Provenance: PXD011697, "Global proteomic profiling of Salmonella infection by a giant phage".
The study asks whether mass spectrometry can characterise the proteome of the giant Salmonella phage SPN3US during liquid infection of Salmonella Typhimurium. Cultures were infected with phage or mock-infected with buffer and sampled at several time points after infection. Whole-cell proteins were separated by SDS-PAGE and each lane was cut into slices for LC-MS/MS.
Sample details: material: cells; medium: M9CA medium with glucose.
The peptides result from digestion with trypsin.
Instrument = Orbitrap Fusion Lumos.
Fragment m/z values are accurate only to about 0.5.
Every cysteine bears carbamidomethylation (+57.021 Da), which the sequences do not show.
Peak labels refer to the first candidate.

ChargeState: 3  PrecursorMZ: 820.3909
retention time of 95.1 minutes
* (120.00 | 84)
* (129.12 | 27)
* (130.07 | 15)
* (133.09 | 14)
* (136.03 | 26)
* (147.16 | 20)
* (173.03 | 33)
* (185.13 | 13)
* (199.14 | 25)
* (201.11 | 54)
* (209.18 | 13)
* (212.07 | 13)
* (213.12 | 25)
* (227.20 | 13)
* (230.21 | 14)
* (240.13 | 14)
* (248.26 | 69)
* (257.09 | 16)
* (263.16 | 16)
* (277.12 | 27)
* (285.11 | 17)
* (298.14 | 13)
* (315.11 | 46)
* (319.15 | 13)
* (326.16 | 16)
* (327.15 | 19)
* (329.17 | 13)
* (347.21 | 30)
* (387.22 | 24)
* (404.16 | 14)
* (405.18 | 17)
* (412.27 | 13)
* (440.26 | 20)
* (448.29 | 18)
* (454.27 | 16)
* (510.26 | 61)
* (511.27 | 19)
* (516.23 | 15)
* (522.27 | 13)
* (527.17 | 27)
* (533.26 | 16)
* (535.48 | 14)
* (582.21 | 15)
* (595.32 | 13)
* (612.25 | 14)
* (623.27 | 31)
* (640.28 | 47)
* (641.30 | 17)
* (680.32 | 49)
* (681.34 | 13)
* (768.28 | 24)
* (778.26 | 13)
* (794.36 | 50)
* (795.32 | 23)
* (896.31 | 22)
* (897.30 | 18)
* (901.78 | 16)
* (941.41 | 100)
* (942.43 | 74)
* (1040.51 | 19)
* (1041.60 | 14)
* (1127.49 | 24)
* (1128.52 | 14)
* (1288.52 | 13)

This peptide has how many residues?
Peptide length = 21 residues.

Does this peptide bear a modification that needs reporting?
Nope.

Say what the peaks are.
120.00  immonium F
129.12  y1-H2O+
136.03  immonium Y
147.16  y1+
173.03  a2+
201.11  b2+
248.26  y2+
298.14  b3-NH3+
315.11  b3+
329.17  y3-H2O+
347.21  y3+
412.27  b4+
510.26  y4+
511.27  y4+ iso1
527.17  b5+
612.25  a6+
623.27  y5+
640.28  b6+
641.30  b6+ iso1
680.32  y6+
681.34  y6+ iso1
768.28  b7+
794.36  y7+
795.32  y7+ iso1
896.31  b8+
941.41  y8+
942.43  y8+ iso1
1040.51  y9+
1041.60  y9+ iso1
1127.49  y10+
1128.52  y10+ iso1

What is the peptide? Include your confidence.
{"AENPDIQQFECSVFNGIYVTK": 0.99}